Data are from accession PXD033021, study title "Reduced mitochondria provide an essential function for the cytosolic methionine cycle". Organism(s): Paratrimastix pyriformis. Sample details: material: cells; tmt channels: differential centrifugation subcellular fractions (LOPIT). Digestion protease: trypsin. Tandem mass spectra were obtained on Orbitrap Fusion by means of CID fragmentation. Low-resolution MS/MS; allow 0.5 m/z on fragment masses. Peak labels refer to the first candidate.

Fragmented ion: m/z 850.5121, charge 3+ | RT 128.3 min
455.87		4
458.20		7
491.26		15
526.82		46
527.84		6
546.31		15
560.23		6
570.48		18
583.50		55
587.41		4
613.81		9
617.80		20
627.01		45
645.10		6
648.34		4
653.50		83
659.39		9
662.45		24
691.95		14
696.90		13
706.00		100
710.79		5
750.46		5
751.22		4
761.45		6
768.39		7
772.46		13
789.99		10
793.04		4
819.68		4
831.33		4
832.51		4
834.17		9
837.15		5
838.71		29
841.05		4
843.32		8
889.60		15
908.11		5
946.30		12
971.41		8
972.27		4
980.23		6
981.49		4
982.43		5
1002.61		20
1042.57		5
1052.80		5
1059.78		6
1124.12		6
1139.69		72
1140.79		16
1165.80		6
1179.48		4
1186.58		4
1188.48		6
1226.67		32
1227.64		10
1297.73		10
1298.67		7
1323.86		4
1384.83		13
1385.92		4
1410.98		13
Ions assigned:
- 546.31: y4
- 659.39: y5
- 772.46: y6
- 1042.57: y9
- 1139.69: y10
- 570.48: y10^2
- 1226.67: y11
- 613.81: y11^2
- 1297.73: y12
- 1384.83: y13
- 587.41: b1
- 455.87: b4^2
- 491.26: b5^2
- 1052.80: b6
- 526.82: b6^2
- 1165.80: b7
- 583.50: b7^2
- 627.01: b8^2
- 1323.86: b9
- 662.45: b9^2
- 1410.98: b10
- 706.00: b10^2
- 789.99: b12^2
- 889.60: b14^2
- 946.30: b15^2
- 1002.61: b16^2
- 1059.78: b17^2
- 1124.12: b18^2
- 1188.48: b19^2
- 696.90: b10-H2O^2
- 1140.79: y10 iso1
- 1227.64: y11 iso1
- 1298.67: y12 iso1
- 1385.92: y13 iso1
Proposed peptides:
- [TMT6plex]-K[TMT6plex]PLLAALSASPAQALLNEQR	almost certain, 99%
Molecular formula: C108[13C]8H199N29[15N]2O32
Theoretical neutral mass: 2548.5107 Da
Mass error: +1.5 ppm
Matched intensity: 70%
Cleavages seen: 16 of 19
Protein: Uncharacterized protein (PAPYR_3657, A0ABQ8UM59)
Position in protein: 171-190
Residues the ladder does not order: P2-L4, Q13-A14